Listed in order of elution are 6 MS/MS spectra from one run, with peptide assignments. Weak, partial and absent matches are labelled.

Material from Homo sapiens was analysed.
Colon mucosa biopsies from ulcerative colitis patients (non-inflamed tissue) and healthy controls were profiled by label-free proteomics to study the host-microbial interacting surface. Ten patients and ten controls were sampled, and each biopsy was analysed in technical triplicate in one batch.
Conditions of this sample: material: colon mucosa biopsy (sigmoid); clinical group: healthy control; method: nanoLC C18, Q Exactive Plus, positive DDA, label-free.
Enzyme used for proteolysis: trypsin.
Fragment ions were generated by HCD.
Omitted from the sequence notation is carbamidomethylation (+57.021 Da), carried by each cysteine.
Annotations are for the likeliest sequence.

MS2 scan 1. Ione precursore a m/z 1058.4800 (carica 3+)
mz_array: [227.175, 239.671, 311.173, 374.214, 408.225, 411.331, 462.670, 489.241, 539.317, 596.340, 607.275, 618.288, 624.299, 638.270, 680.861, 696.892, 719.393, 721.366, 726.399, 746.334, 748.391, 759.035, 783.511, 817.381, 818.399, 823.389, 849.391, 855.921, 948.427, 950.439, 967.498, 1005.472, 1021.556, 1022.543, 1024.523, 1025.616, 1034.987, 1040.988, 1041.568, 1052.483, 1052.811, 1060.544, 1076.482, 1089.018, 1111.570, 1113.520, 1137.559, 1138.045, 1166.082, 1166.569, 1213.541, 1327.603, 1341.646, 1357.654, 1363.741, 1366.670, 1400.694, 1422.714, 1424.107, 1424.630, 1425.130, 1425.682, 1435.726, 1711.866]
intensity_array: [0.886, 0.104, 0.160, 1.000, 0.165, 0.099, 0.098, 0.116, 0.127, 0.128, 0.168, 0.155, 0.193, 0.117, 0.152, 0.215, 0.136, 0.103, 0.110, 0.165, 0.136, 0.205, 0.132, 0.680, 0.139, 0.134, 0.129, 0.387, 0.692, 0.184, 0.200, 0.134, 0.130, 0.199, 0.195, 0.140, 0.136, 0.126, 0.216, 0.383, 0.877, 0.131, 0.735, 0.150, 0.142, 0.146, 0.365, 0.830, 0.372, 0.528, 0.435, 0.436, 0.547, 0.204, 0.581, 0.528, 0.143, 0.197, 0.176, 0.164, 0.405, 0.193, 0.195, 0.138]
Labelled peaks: y3+ 374.214, y4+ 489.241, y5+ 618.288, y6+ 746.334, y7+ 817.381, y8+ 948.427, y9+ 1076.482, y10+ 1213.541, y10++ 607.275, y11+ 1327.603, y24++ 1424.107, b2+ 227.175, b14++ 823.389, parent-NH3+++ 1052.483, parent-NH3+++ isotope 1052.811
Candidate peptides:
  LLVSMCQGNRDENQSINHQMAQEDAQR picked at isotope +1 (weak)
  LLVSMCQGNRDEN[Deamidated]QSINHQMAQEDAQR (very weak)
  LLVSMCQGNRDENQSIN[Deamidated]HQMAQEDAQR (very weak)
  LLVSMCQGNRDENQ[Deamidated]SINHQMAQEDAQR (very weak)
Measured neutral mass: 3172.418 Da (M+1 peak)

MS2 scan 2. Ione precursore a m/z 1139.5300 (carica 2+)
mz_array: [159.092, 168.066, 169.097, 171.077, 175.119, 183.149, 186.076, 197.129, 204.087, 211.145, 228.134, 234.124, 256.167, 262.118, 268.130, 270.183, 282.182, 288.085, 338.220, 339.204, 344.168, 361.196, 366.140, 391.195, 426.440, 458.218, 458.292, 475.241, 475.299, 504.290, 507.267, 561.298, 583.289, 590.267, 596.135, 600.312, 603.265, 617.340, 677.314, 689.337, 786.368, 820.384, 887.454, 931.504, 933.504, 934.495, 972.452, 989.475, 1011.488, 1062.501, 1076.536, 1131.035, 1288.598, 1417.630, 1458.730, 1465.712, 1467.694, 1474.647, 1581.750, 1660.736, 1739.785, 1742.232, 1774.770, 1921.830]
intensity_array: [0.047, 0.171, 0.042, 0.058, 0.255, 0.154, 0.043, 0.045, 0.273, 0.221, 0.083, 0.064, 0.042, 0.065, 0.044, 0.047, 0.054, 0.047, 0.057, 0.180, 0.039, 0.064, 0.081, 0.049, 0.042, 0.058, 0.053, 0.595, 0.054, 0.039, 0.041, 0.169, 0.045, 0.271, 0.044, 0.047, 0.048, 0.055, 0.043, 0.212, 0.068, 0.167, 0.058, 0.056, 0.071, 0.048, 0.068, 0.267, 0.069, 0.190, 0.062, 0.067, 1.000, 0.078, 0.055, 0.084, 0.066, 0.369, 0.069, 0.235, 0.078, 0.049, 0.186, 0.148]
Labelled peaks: y1+ 175.119, y2+ 361.196, y3+ 475.241, y4+ 590.267, y5+ 689.337, y6+ 820.384, y8+ 1062.501, y10+ 1288.598, y11+ 1417.630, y12+ 1474.647, y14+ 1660.736, y15+ 1774.770, y16+ 1921.830, b5+ 617.340, b9+ 989.475, y2-NH3+ 344.168, y3-NH3+ 458.218, b3-H2O+ 338.220, b3-NH3+ 339.204, b5-NH3+ 600.312, b7-NH3+ 786.368, b9-NH3+ 972.452, internal LN 228.134, internal NF-CO 234.124, internal NF 262.118, immonium W 159.092
Candidate peptides:
  KLNFNGEGEPEELMVDNWR picked at isotope +1 (strong)
Elemental formula: C99H149N27O33S | Theoretical neutral mass: 2276.0532 Da | Measured neutral mass: 2277.045 Da (M+1 peak) | Stretches of unproven order: K1-N3, G6-E7, P10-E11, E12-L13

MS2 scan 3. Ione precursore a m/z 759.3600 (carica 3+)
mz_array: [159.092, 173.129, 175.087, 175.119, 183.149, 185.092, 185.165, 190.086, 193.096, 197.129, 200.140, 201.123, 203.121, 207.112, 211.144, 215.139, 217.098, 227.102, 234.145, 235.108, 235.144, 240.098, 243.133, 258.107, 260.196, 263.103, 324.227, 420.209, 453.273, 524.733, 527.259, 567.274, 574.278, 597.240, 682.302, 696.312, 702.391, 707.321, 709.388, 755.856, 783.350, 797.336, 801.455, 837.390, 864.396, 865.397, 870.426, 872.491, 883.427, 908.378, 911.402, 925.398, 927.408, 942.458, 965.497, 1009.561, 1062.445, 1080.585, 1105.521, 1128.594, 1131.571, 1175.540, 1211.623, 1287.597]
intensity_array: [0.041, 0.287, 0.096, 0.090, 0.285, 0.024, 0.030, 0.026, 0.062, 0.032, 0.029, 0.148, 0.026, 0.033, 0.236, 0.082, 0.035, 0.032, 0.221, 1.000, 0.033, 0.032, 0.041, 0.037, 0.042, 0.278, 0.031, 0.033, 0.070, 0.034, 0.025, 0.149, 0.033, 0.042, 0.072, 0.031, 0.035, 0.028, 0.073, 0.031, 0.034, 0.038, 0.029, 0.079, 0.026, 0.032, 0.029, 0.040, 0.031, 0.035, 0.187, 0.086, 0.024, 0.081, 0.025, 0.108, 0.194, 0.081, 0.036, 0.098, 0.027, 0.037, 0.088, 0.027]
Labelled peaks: y2+ 234.145, y4+ 420.209, y5+ 567.274, y6+ 682.302, y7+ 797.336, y8+ 925.398, y9+ 1062.445, y10+ 1175.540, y14++ 837.390, y16++ 942.458, b2+ 263.103, y8-NH3+ 908.378, y12-H2O++ 707.321, a2+ 235.108, internal PI-CO 183.149, internal PI 211.144, internal LE-CO 215.139, internal EP 227.102, internal EQ-H2O 240.098, internal LE 243.133, internal EQ 258.107, internal PIL 324.227, internal EPIL 453.273, internal PILEQQ 709.388
Candidate peptides:
  DFEPILEQQIHQDDFGESK picked at isotope +1 (strong)
Elemental formula: C100H147N25O36 | Theoretical neutral mass: 2274.0441 Da | Measured neutral mass: 2275.058 Da (M+1 peak) | Stretches of unproven order: D1-F2, P4-I5, L6-Q9, G16-E17, S18-K19

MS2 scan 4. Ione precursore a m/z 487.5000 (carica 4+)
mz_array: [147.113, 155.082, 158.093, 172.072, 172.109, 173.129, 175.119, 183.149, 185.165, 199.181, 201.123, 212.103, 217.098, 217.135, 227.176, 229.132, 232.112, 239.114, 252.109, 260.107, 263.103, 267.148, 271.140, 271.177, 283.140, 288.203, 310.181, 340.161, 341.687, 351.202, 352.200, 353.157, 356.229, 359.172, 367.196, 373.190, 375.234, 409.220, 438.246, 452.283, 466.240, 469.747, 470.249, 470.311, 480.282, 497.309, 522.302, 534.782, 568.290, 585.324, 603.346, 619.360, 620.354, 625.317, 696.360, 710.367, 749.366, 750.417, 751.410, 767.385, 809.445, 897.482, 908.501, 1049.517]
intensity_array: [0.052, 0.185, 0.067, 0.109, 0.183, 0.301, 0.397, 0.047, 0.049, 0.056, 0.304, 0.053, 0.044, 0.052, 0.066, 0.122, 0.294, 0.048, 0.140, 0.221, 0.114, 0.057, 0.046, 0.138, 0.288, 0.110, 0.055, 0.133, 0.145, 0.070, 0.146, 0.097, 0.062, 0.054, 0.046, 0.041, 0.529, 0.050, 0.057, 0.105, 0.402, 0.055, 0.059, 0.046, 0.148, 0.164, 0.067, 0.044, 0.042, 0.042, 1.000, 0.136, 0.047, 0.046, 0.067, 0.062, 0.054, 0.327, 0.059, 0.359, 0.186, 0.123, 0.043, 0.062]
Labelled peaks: y1+ 175.119, y2+ 288.203, y3+ 375.234, y5+ 603.346, y6+ 750.417, y7+ 897.482, b3+ 352.200, b4+ 466.240, b6+ 710.367, b7+ 767.385, y1-NH3+ 158.093, y2-NH3+ 271.177, y4-H2O+ 470.311, y6-NH3++ 367.196, b7-H2O+ 749.366, a4+ 438.246, internal GP 155.082, internal LS-CO 173.129, internal LS 201.123, internal NP 212.103, internal TH 239.114, internal HN 252.109, internal FD 263.103, internal THN 353.157, internal NPF 359.172
Candidate peptides:
  ITHNPFGPGQ[Deamidated]FFDLSIR (weak)
  ITHNPFGPGQFFDLSIR picked at isotope +1 (weak)
Measured neutral mass: 1945.971 Da

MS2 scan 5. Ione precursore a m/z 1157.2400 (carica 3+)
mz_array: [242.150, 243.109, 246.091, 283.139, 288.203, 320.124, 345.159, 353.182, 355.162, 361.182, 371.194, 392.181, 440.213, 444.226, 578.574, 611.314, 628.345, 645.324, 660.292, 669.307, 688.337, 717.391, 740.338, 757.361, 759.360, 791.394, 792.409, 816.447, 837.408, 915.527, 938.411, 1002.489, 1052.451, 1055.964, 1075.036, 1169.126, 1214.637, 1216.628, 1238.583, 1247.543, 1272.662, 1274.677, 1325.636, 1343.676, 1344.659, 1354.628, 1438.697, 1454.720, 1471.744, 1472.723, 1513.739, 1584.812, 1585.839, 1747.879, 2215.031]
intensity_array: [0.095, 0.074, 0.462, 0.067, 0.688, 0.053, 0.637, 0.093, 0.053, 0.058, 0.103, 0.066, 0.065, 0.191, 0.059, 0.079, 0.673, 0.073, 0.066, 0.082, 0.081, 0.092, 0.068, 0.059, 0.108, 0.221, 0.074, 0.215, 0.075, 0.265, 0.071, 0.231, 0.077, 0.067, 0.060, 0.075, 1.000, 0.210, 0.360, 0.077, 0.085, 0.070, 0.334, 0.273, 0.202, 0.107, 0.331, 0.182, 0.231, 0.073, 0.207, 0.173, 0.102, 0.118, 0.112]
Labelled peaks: y2+ 288.203, y6+ 717.391, y7+ 816.447, y8+ 915.527, y11+ 1214.637, y12+ 1343.676, y13+ 1471.744, y14+ 1584.812, y15+ 1747.879, y20++ 1169.126, b2+ 246.091, b3+ 345.159, b4+ 444.226, b7+ 757.361, y13-NH3+ 1454.720, b6-NH3+ 669.307, b7-NH3+ 740.338, internal IQ 242.150, internal NQ 243.109, internal IQE-H2O 353.182, internal QEP 355.162, internal IQE 371.194
Candidate peptides:
  NMVVNQAQSCPEHIIYIQEPSDVVNSLDLR picked at isotope +1 (strong)
Elemental formula: C148H238N42O50S2 | Theoretical neutral mass: 3467.6813 Da | Measured neutral mass: 3468.698 Da (M+1 peak) | Stretches of unproven order: N1-M2, N5-A7, Q8-C10, P11-I15, P20-D22, N25-D28, L29-R30

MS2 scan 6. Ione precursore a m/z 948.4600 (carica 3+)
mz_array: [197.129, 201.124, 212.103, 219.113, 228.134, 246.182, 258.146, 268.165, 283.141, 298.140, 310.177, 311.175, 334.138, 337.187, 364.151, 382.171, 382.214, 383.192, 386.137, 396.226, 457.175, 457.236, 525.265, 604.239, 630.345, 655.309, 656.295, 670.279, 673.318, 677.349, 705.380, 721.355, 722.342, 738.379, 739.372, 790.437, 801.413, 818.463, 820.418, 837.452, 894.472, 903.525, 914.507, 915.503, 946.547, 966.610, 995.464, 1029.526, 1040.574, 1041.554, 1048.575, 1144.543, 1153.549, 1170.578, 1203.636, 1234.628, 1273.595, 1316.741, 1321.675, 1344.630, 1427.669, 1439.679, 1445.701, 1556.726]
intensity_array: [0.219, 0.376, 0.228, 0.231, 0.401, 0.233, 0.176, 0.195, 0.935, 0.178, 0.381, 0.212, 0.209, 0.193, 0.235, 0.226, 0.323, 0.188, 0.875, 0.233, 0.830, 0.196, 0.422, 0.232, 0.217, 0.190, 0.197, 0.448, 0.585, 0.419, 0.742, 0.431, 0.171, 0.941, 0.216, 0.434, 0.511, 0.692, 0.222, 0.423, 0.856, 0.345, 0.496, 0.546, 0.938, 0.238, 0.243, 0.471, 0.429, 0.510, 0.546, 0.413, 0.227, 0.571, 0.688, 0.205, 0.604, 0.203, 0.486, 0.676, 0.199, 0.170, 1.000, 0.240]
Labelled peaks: y2+ 310.177, y3+ 457.236, y5+ 673.318, y6+ 801.413, y7+ 914.507, y8+ 1029.526, y9+ 1144.543, y10+ 1273.595, y11+ 1344.630, y12+ 1445.701, b2+ 197.129, b3+ 268.165, b4+ 382.214, b7+ 738.379, b8+ 837.452, b9+ 894.472, b10+ 1041.554, b11+ 1170.578, y5-H2O+ 655.309, y5-NH3+ 656.295, y12-H2O+ 1427.669, y13-NH3+ 1556.726, b7-NH3+ 721.355, b8-NH3+ 820.418, b11-NH3+ 1153.549, internal NL 228.134, internal PAN 283.141, internal GFE 334.138, internal TDF 364.151, internal PANL 396.226, internal PANLE 525.265, y7+ isotope 915.503
Candidate peptides:
  VPANLENVGFEVQTAEDDLKTDFYK picked at isotope +1 (very weak)
  VPANLENVGFEVQ[Deamidated]TAEDDLKTDFYK (very weak)
  VPAN[Deamidated]LENVGFEVQTAEDDLKTDFYK (very weak)
  VPANLEN[Deamidated]VGFEVQTAEDDLKTDFYK (very weak)
Measured neutral mass: 2842.358 Da (M+1 peak)